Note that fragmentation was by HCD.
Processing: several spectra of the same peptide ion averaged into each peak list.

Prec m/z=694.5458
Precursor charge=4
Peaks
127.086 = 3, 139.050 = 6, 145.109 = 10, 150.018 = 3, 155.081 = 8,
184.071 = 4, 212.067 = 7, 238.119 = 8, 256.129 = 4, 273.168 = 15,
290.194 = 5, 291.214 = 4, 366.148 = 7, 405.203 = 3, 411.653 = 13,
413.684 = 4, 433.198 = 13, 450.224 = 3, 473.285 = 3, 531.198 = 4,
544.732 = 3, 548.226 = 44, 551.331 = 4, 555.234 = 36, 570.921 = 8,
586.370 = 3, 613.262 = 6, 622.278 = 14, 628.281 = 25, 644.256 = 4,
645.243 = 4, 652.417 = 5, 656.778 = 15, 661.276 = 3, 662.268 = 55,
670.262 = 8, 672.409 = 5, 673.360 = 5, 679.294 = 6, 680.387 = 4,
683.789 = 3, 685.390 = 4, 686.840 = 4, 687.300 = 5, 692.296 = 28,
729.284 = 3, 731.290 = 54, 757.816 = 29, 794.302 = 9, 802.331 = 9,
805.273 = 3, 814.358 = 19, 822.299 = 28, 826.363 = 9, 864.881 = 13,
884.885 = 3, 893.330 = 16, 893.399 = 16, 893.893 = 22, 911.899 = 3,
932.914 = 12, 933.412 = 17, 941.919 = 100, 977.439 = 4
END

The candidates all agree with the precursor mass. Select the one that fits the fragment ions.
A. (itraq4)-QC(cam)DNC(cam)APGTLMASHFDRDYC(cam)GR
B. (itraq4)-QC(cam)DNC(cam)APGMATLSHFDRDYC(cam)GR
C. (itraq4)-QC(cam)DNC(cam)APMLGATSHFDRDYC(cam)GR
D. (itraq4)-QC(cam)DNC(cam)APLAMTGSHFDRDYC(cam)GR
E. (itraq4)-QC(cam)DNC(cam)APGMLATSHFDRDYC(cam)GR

A. b and y ions that find a matching peak: 21 for A, 18 for B, 17 for C, 17 for D and 18 for E.

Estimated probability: 99%
Matched peaks: 941.919 = y16++ | 662.268 = b4 | 548.226 = b3 | 555.234 = y4 | 757.816 = y12++ | 822.299 = b5 | 692.296 = y11++ | 628.281 = y16+++ | 893.893 = y15++ isotope | 814.358 = y13++ | 933.412 = y16-NH3++ | 893.399 = y15++ | 893.330 = b6 | 656.778 = y10++ | 273.168 = b1 | 864.881 = y14++ | 433.198 = b2 | 932.914 = y16-H2O++ | 145.109 = intact tag | 794.302 = a5 | 826.363 = y6 | 238.119 = internal PGT-H2O | 155.081 = internal PG | 670.262 = y5 | 613.262 = y9++ | 645.243 = b4-NH3 | 413.684 = y6++ | 977.439 = y17++ | 644.256 = b4-H2O | 531.198 = b3-NH3 | 256.129 = internal PGT | 544.732 = y8++ | 127.086 = internal PG-CO | 884.885 = y15-NH3++ | 805.273 = b5-NH3 | 405.203 = a2 | 683.789 = y11-NH3++